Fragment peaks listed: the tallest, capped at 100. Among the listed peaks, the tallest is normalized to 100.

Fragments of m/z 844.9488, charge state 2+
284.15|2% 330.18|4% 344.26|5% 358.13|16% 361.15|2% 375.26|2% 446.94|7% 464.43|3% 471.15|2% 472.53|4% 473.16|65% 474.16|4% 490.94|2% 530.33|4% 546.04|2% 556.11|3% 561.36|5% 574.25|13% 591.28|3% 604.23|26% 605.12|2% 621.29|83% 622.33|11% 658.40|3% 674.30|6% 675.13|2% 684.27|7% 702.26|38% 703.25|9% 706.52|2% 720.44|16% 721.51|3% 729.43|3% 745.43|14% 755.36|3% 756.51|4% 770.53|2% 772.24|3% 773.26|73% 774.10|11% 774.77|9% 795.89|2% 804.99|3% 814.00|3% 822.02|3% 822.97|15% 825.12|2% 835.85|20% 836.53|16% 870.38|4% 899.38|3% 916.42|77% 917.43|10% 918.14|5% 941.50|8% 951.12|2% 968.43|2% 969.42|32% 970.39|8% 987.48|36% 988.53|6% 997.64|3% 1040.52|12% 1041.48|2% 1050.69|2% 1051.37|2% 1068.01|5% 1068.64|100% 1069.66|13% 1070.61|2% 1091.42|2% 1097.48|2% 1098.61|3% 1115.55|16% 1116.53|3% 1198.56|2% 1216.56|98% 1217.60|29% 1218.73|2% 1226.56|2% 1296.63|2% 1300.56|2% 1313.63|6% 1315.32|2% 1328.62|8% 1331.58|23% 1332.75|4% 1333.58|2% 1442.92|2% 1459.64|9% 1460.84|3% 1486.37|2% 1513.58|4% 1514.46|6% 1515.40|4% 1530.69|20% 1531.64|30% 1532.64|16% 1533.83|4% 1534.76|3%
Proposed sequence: (tmt)-QDTQAPVVPYWR
Probability: 0.99
Modified residues: a TMT 6/10/11-plex tag on the N-terminus
Calculated mass: 1687.8885 Da
Precursor error: -3.2 ppm
Matched intensity: 76%
From protein: Nuclear pore complex protein Nup205 (NUP205, Q92621)
Protein positions: 1797-1808
Order taken from the database: P9-Y10, W11-R12
Fragment assignments:
m/z 1068.64: b8
m/z 1216.56: y10
m/z 621.29: y4
m/z 916.42: y7
m/z 773.26: b5
m/z 473.16: b2
m/z 702.26: b4
m/z 987.48: y8
m/z 969.42: b7
m/z 1217.60: y10 M+1
m/z 604.23: y4-NH3
m/z 1331.58: y11
m/z 835.85: parent-H2O²⁺
m/z 358.13: b1
m/z 720.44: y5
m/z 1115.55: y9
m/z 745.43: a5
m/z 1069.66: b8 M+1
m/z 574.25: b3
m/z 1040.52: a8
m/z 774.10: b5 M+1
m/z 622.33: y4 M+1
m/z 917.43: y7 M+1
m/z 1328.62: b10
m/z 684.27: b4-H2O
m/z 988.53: y8 M+1
m/z 674.30: a4
m/z 1313.63: y11-H2O
m/z 330.18: a1
m/z 870.38: b6
m/z 474.16: b2 M+1
m/z 1332.75: y11 M+1
m/z 1116.53: y9 M+1
m/z 755.36: b5-H2O
m/z 899.38: y7-NH3
m/z 721.51: y5 M+1
m/z 1097.48: y9-H2O
m/z 1198.56: y10-H2O
m/z 605.12: y4-NH3 M+1
m/z 361.15: y2

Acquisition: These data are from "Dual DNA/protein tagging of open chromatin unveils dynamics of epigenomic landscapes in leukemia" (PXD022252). The sample material stems from Homo sapiens. Sample details: material: nuclear lysate; extract: streptavidin enrichment of biotin-tagged chromatin proteins. Proteins were subjected to digestion with trypsin. How were the spectra acquired? On LTQ Orbitrap, using CID. Fragment m/z values are accurate only to about 0.5.